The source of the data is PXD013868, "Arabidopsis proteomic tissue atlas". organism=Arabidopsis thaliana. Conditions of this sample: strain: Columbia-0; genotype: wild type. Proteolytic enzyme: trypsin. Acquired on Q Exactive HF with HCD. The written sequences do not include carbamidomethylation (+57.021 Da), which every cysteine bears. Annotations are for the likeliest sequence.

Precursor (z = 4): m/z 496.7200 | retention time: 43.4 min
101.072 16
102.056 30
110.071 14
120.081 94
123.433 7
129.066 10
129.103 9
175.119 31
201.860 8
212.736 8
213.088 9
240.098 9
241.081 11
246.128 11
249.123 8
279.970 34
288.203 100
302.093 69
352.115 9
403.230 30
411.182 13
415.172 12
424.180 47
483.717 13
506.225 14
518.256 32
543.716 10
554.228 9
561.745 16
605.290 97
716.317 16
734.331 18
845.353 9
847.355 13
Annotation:
* 175.119 = y1
* 288.203 = y2
* 403.230 = y3
* 518.256 = y4
* 605.290 = y5
* 734.331 = y6
* 411.182 = b3
* 847.355 = b7
* 424.180 = b7²⁺
* 561.745 = b9²⁺
* 716.317 = y6-H2O
* 415.172 = b7-H2O²⁺
* 246.128 = a2
* 213.088 = PD internal
* 101.072 = Q immonium
* 102.056 = E immonium
* 110.071 = H immonium
* 120.081 = F immonium
ID: CIHHSPDFQQESDDLR (confident, 99%)
PTMs: only the fixed ones
Chemical formula: C82H122N26O30S
Theoretical neutral mass: 1982.8541 Da
Intensity explained: 72%
Measured neutral mass: 1982.851 Da
Residues whose order the peaks leave open: C1-H3, H4-D7, F8-Q9